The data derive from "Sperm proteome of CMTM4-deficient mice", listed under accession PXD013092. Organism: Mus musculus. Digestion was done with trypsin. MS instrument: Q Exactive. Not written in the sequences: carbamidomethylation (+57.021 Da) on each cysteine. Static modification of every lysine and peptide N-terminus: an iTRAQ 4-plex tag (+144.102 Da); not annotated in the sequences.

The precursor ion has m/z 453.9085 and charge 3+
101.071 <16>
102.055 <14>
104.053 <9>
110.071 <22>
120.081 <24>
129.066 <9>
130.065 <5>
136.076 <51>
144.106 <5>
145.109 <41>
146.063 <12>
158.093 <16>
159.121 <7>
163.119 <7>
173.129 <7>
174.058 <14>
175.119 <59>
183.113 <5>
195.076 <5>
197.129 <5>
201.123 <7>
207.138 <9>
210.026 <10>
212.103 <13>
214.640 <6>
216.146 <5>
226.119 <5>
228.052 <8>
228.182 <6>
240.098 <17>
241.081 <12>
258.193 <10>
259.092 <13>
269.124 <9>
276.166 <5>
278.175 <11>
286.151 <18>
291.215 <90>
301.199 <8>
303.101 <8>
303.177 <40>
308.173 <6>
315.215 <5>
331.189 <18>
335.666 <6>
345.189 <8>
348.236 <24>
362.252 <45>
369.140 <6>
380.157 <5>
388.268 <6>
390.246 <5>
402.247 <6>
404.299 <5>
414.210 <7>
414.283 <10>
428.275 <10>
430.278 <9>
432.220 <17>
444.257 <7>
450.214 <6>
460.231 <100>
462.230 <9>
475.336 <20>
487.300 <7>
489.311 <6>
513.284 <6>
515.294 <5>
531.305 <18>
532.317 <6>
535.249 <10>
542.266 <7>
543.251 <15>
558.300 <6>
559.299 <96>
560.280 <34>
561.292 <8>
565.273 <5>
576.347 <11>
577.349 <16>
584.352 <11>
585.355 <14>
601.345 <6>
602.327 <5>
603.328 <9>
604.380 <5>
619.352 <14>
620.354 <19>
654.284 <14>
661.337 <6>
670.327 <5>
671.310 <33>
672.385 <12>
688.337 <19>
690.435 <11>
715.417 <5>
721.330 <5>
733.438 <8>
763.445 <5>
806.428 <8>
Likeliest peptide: WEVLQQEQR
Match probability: 0.99
Modifications: only the fixed ones
Chemical formula: C57[13C]3H94N17[15N]O18
Monoisotopic mass: 1358.7064 Da
Precursor error: -2.0 ppm
Explained intensity: 40%
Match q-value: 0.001
Protein match: RAB6-interacting golgin (Gorab, Q8BRM2)
Organism: Mus musculus
Neutral mass: 1358.704 Da
Order taken from the database: none
Peaks accounted for: 175.119 -> y1 | 303.177 -> y2 | 432.220 -> y3 | 560.280 -> y4 | 688.337 -> y5 | 331.189 -> b1 | 460.231 -> b2 | 559.299 -> b3 | 672.385 -> b4 | 158.093 -> y1-NH3 | 286.151 -> y2-NH3 | 414.210 -> y3-H2O | 542.266 -> y4-H2O | 543.251 -> y4-NH3 | 670.327 -> y5-H2O | 671.310 -> y5-NH3 | 335.666 -> y5-H2O++ | 531.305 -> a3 | 101.071 -> imm(Q) | 102.055 -> imm(E) | 145.109 -> whole tag